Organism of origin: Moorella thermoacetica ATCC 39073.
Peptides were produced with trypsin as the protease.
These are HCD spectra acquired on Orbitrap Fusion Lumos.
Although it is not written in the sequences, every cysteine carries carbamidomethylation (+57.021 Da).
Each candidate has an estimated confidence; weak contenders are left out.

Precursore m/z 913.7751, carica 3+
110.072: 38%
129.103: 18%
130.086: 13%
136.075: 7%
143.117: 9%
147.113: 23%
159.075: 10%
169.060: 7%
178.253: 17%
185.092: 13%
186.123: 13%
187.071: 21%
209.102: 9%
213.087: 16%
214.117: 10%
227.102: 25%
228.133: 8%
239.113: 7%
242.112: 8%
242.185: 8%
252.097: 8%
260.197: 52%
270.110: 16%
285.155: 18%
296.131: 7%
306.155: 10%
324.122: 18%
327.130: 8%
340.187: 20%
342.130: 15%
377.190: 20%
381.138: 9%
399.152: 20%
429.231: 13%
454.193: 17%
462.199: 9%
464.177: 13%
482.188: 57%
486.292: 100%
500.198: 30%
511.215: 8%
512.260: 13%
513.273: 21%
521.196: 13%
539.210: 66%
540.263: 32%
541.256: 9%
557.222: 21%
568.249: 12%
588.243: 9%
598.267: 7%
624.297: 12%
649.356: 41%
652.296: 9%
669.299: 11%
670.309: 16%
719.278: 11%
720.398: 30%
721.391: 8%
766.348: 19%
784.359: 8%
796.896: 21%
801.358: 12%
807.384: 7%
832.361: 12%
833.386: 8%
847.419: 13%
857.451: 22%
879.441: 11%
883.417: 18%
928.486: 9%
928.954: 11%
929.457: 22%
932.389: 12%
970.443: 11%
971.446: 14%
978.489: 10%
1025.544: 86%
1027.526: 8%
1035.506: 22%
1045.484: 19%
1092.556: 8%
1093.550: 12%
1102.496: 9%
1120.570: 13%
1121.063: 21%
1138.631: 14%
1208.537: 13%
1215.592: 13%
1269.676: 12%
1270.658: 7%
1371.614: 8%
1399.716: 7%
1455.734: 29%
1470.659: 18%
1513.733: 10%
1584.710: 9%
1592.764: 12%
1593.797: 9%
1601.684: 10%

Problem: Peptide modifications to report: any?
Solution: Yes, record cyclisation to pyroglutamate on the N-terminus.

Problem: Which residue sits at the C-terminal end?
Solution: K, lysine.

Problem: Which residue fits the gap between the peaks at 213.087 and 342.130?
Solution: Measured gap 129.043 versus residue mass 129.043: a match to glutamate (E).

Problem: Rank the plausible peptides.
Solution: [Gln->pyro-Glu]-QTEGTGINVYTHGEMLPAHAYPELK (0.99)

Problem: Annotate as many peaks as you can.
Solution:
ion	m/z
H immonium	110.07
y1-H2O	129.10
y1-NH3	130.09
Y immonium	136.08
y1	147.11
internal GT	159.08
internal EG-H2O	169.06
a2	185.09
internal NV-CO	186.12
internal EG	187.07
internal AH	209.10
b2	213.09
internal NV	214.12
internal PE	227.10
internal IN	228.13
internal TH	239.11
y2-H2O	242.19
y2	260.20
internal GIN	285.16
internal PAH	306.16
b3-H2O	324.12
internal PEL	340.19
b3	342.13
b4-H2O	381.14
b4	399.15
y7²⁺	429.23
b5-H2O	482.19
y4	486.29
b5	500.20
y9²⁺	513.27
b6-H2O	539.21
b6	557.22
y5	649.36
b7-H2O	652.30
b7	670.31
y6	720.40
b8-H2O	766.35
b8	784.36
y14²⁺	796.90
b15²⁺	801.36
y15²⁺	847.42
y7	857.45
b9	883.42
y8	928.49
y16²⁺	928.95
y16²⁺ 13C	929.46
y17²⁺	978.49
y9	1025.54
y18²⁺	1035.51
y20²⁺	1120.57
y20²⁺ 13C	1121.06
y10	1138.63
y11	1269.68
y13	1455.73
b14	1470.66
y14	1592.76
b15	1601.68